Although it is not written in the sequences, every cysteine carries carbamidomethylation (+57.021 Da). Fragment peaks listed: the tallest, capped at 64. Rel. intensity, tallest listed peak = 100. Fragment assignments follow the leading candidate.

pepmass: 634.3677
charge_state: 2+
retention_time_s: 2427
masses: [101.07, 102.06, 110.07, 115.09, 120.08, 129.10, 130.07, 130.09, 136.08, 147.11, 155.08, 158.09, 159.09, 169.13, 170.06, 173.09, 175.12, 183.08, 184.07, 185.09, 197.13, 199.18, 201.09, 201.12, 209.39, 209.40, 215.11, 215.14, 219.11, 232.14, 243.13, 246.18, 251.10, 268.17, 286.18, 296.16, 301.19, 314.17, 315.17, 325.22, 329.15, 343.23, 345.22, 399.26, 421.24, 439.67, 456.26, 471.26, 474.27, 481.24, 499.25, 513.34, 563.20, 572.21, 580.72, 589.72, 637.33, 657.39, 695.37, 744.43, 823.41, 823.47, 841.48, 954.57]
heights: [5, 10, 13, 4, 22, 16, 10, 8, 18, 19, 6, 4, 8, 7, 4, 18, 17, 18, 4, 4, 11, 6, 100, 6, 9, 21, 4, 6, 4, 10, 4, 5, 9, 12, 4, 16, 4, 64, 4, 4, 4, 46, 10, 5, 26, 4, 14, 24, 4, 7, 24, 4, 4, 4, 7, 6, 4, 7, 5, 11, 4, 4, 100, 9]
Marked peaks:
m/z 201.09: b2
m/z 841.48: y9
m/z 314.17: b3
m/z 343.23: y3
m/z 421.24: y9^2+
m/z 499.25: int PSGSGL
m/z 147.11: y1
m/z 173.09: a2
m/z 183.08: b2-18
m/z 129.10: y1-18
m/z 296.16: b3-18
m/z 268.17: int GLP
m/z 197.13: int PV
m/z 744.43: y8
m/z 102.06: a1
m/z 954.57: y10
m/z 130.09: y1-17
m/z 657.39: y7
m/z 169.13: int PV-28
m/z 246.18: y2
m/z 185.09: int PS
m/z 823.47: y9-18
m/z 286.18: a3
m/z 513.34: y5
m/z 329.15: int PSGS
m/z 325.22: y3-18
Ranked matches:
1) EALLPSGSGLPVK | 0.99
Mods: none
Intensity explained: 65%
Backbone bonds with an ion: 9 of 12

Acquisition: The specimen is from Macrostomum lignano. Recorded for this sample: strain: DV1; material: tail tissue; extract: deglycosylated. Digestion: trypsin. Fragmentation was carried out by HCD, with Q Exactive as the instrument.